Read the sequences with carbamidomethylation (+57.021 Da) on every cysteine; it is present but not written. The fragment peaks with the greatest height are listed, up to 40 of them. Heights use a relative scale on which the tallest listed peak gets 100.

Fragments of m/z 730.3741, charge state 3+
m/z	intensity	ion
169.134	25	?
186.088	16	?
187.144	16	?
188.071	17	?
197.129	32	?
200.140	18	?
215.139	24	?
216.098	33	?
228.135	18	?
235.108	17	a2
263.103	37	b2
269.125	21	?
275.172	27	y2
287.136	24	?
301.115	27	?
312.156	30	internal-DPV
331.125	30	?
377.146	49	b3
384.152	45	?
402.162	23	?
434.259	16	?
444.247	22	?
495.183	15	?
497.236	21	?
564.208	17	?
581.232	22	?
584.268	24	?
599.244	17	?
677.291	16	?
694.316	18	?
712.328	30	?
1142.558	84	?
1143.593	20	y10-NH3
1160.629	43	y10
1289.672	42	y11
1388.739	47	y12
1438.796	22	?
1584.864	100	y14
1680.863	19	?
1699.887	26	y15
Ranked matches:
- FDNIDPVVEGVEKQESKKQ [fairly confident]
Bonds covered: 8 of 18
Precursor neutral mass: 2188.100 Da
Termini: one end was not made by the enzyme
Order not shown by the fragments: F1-D2, P6-V7, G10-K17, K18-Q19

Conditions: Organism(s): Caenorhabditis elegans. The enzyme used for digestion was chymotrypsin.